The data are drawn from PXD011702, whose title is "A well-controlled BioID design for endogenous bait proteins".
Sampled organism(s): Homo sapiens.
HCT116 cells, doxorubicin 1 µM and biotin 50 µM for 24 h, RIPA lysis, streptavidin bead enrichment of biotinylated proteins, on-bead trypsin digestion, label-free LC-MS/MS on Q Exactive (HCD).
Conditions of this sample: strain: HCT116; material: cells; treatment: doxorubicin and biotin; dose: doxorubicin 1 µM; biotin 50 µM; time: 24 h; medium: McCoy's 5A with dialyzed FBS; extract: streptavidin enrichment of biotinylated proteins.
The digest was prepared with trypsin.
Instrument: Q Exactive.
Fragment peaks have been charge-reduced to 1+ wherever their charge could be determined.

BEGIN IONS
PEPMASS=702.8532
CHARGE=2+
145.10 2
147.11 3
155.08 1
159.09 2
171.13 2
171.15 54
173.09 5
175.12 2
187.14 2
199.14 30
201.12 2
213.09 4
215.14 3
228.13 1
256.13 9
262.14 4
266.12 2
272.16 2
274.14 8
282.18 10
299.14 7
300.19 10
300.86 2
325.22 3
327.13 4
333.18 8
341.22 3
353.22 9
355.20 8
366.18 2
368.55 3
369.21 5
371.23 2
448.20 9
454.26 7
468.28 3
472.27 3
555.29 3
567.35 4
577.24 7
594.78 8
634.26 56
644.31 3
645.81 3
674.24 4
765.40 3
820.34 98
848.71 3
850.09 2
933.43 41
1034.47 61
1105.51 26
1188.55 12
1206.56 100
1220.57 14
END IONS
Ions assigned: 147.11 -> y1 +K, 262.14 -> y2 +D, 333.18 -> y3 +A, 448.20 -> y4 +D, 577.24 -> y5 +E, 634.26 -> y6 +G, 820.34 -> y7 +W, 933.43 -> y8 +L, 1034.47 -> y9 +T, 1105.51 -> y10 +A, 1206.56 -> y11 +T, 199.14 -> b2 +VV, 300.19 -> b3 +T, 371.23 -> b4 +A, 472.27 -> b5 +T, 1188.55 -> y11-18, 594.78 -> y11-18^2+, 644.31 -> y12-18^2+, 282.18 -> b3-18, 353.22 -> b4-18, 454.26 -> b5-18, 567.35 -> b6-18, 171.15 -> a2, 145.10 -> int. TA-28, 155.08 -> int. TA-18, 173.09 -> int. TA, 187.14 -> int. TL-28, 201.12 -> int. VT, 215.14 -> int. TL, 256.13 -> int. TAT-18, 272.16 -> int. VTA, 274.14 -> int. TAT, 159.09 -> immonium W
Rank 1: VVTATLWGEDADK, probability 99%
Molecular formula: C62H97N15O22 | Precursor error: -1.0 ppm | Matched intensity: 88% | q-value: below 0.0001 | Protein: Replication protein A 70 kDa DNA-binding subunit (RPA1, P27694) | Residues: 355-367 | Organism: Homo sapiens | Precursor neutral mass: 1403.692 Da